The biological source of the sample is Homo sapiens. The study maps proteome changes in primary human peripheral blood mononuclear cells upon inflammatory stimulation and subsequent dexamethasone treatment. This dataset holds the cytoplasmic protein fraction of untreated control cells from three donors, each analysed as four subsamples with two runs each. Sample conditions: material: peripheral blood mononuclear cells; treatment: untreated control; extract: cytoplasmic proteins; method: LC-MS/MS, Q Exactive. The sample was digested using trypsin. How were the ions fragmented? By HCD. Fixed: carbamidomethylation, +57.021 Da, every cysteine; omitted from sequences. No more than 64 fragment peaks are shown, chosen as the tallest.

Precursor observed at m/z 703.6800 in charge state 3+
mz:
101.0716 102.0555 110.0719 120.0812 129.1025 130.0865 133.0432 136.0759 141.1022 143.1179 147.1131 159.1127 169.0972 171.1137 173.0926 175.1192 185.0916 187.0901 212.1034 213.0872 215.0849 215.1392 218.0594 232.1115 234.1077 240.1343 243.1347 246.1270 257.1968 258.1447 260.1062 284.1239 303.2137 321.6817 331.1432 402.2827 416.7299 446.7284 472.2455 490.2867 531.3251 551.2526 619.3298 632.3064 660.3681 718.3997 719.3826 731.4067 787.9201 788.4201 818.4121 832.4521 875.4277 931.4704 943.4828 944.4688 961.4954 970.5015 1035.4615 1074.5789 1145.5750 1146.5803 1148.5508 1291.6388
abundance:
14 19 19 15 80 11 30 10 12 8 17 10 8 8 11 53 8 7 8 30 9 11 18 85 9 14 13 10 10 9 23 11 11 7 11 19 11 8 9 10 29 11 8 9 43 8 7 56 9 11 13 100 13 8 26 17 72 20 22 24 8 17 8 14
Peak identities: 832.45 y7, 129.10 b2 2+, 961.50 y8, 731.41 y6, 175.12 y1, 660.37 y5, 133.04 imm. C(cam), 531.33 y4, 943.48 y8-H2O, 1074.58 y9, 1035.46 b9, 102.06 imm. E, 402.28 y3, 218.06 int. GC, 944.47 y8-NH3, 1291.64 y11, 875.43 b8, 243.13 int. LE, 818.41 b7, 215.14 int. LE-CO, 416.73 y7 2+, 303.21 y2, 331.14 int. GCL, 173.09 int. TA, 257.20 b2, 632.31 b5, 472.25 y8-H2O 2+, 1148.55 b10, 321.68 y5-H2O 2+
Candidate peptides:
- KKMEDSVGCLETAEEVKR, probability 99%
Mods: only the fixed ones
Elemental formula: C86H149N25O32S2
Mass error: -2.9 ppm
Explained intensity: 61%
From protein: Myosin-9 (MYH9, P35579)
Residues: 1371-1388
Precursor neutral mass: 2108.018 Da
Residues whose order the peaks leave open: M3-D5, S6-V7